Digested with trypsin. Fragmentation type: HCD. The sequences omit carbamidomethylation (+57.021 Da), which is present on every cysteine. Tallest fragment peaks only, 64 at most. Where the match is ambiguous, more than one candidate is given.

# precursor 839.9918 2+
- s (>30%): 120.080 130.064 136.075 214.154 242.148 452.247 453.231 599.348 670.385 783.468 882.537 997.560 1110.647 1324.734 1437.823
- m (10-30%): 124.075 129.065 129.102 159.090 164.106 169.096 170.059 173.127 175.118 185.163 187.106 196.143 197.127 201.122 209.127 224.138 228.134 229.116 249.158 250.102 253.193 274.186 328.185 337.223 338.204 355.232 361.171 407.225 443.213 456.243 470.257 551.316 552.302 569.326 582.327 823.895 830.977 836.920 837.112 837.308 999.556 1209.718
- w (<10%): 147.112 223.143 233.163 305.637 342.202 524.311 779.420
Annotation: 169.096 internal AP | 175.118 y1 | 197.127 internal PV | 201.122 internal LD-CO | 214.154 a2 | 224.138 b2-H2O | 229.116 internal LD | 242.148 b2 | 274.186 y2 | 328.185 internal LDV | 337.223 b3-H2O | 338.204 b3-NH3 | 342.202 internal ILD | 355.232 b3 | 443.213 internal DVID | 452.247 b4-H2O | 453.231 b4-NH3 | 470.257 b4 | 551.316 b5-H2O | 552.302 b5-NH3 | 569.326 b5 | 582.327 y5-NH3 | 599.348 y5 | 670.385 y6 | 779.420 b7-H2O | 783.468 y7 | 830.977 precursor-H2O 2+ | 882.537 y8 | 997.560 y9 | 1110.647 y10 | 1209.718 y11 | 1324.734 y12 | 1437.823 y13
Ranking:
#1 QILDVIDVIAPVEVR, probability 99%
Modified residues: none; Calculated monoisotopic mass: 1677.9665 Da; Precursor mass error: +1.5 ppm; Intensity explained: 70%; Order not shown by the fragments: Q1-I2, P11-E13